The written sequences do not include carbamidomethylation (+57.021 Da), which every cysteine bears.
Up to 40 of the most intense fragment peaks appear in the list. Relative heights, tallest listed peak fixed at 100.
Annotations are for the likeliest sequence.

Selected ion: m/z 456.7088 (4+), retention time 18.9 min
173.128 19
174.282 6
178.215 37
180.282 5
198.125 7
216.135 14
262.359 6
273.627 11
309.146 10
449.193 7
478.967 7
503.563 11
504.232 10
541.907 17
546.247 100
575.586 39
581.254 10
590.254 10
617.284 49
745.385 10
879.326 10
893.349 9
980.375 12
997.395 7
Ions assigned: 173.128 is a2+, 198.125 is internal SK-H2O, 216.135 is internal SK, 273.627 is y4++, 309.146 is y5++, 449.193 is y3+, 503.563 is y13+++, 541.907 is y14+++, 546.247 is y4+, 575.586 is y15+++, 617.284 is y5+, 745.385 is y6+
What it could be:
  VTDCRDTGSSKAPNCR (90%)
Mods: only the fixed ones
Explained intensity: 70%
Bonds covered: 7 of 15
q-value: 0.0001
Observed mass: 1822.806 Da
Stretches of unproven order: C4-S10, N14-R16

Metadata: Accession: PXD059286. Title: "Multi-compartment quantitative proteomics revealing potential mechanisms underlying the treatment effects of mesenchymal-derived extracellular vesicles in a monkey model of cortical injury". The sample derives from Macaca mulatta. Experimental condition: material: depleted plasma; health: cortical injury of primary motor cortex; time: 14 days after injury (before second infusion). Proteolysis: trypsin. These are HCD spectra acquired on Orbitrap Fusion Lumos.